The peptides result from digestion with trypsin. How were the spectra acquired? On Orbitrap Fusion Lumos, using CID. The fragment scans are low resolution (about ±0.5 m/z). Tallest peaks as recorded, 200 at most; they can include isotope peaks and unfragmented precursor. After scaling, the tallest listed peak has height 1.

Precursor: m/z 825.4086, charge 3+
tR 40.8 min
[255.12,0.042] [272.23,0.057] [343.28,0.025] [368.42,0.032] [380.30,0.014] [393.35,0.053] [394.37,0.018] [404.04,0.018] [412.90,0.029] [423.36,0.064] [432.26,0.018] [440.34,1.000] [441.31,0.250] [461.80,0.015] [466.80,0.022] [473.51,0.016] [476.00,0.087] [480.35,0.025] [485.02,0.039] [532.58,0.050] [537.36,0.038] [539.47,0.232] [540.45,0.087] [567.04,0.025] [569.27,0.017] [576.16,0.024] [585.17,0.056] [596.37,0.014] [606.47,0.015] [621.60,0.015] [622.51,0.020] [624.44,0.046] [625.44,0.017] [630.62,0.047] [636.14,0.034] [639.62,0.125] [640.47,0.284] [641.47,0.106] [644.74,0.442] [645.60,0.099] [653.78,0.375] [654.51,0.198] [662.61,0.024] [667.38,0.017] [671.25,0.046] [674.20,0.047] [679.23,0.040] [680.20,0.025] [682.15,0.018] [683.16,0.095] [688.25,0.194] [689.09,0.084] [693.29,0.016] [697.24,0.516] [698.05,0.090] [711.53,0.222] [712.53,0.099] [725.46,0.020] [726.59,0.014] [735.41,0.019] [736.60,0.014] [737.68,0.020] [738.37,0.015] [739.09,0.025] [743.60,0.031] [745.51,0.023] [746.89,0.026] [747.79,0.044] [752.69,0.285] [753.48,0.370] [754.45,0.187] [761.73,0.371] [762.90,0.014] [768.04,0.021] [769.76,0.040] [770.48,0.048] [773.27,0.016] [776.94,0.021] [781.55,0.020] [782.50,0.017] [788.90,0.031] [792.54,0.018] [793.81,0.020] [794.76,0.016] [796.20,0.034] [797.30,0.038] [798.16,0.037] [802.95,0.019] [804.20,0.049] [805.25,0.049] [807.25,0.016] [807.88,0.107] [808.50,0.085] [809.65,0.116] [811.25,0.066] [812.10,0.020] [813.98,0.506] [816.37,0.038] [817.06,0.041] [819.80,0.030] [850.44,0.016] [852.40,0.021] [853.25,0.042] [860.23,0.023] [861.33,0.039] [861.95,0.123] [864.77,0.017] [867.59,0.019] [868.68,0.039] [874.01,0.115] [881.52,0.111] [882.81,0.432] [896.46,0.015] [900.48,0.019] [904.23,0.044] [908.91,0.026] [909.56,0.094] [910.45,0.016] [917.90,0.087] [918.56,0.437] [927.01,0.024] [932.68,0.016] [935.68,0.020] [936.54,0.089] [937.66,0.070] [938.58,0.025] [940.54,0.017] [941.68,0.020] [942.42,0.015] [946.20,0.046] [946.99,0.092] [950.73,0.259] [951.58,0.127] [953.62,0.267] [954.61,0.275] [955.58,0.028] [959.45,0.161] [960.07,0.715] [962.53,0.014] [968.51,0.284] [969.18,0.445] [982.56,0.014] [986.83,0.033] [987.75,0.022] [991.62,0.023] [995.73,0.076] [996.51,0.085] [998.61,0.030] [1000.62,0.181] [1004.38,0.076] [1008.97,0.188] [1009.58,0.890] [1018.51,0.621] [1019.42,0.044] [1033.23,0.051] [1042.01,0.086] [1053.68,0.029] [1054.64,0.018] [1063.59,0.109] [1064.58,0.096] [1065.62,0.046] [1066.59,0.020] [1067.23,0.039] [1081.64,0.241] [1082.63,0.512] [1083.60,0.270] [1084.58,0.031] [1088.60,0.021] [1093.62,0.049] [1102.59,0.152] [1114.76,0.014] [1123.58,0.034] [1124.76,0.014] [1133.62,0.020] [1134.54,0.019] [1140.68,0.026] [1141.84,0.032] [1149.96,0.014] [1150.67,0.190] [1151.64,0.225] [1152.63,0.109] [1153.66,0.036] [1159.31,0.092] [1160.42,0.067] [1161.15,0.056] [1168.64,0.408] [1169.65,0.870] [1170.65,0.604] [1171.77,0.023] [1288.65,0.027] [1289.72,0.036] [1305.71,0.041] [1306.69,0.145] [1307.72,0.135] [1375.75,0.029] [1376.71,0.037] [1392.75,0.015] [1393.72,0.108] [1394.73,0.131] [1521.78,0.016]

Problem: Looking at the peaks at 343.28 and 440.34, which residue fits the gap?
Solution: For a gap of 97.06, the match is proline (P), with residue mass 97.05.

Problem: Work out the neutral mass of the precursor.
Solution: 2473.204 Da, which is the difference m/z − 1.00728 multiplied by 3.

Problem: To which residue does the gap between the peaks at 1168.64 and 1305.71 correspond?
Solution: The match is histidine (H): gap 137.07, residue mass 137.06.

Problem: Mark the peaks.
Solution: 272.23 is y2 | 343.28 is y3 | 393.35 is b1 | 394.37 is b1 M+1 | 440.34 is y4 | 441.31 is y4 M+1 | 480.35 is b2 | 537.36 is b3 | 539.47 is y5 | 540.45 is y5 M+1 | 624.44 is b4 | 625.44 is b4 M+1 | 640.47 is y6 | 641.47 is y6 M+1 | 653.78 is y12 2+ or b11 2+ | 697.24 is b12 2+ or y13 2+ | 711.53 is y7 | 712.53 is y7 M+1 | 753.48 is b5 | 754.45 is b5 M+1 | 761.73 is b13 2+ | 808.50 is y8-NH3 | 881.52 is b7 | 882.81 is b15 2+ | 917.90 is b16 2+ | 936.54 is y9-NH3 | 953.62 is y9 | 968.51 is b8 or b17 2+ | 1063.59 is b9-H2O | 1081.64 is b9 | 1082.63 is y10 | 1083.60 is y10 M+1 | 1150.67 is b10-H2O or b21 2+ | 1151.64 is y11-H2O or b10-NH3 | 1168.64 is b10 | 1169.65 is y11 | 1170.65 is y11 M+1 | 1305.71 is b11 | 1306.69 is y12 | 1307.72 is y12 M+1 | 1393.72 is y13

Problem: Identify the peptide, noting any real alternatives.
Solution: [TMT6plex]-YSGSEAGSLSHSEQNATVPAPR - 0.99

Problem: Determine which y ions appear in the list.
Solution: y2, y3, y4, y5, y6, y7, y9, y10, y11, y12 and y13.

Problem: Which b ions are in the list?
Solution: b1, b2, b3, b4, b5, b7, b9, b10, b11, b13, b15 and b16.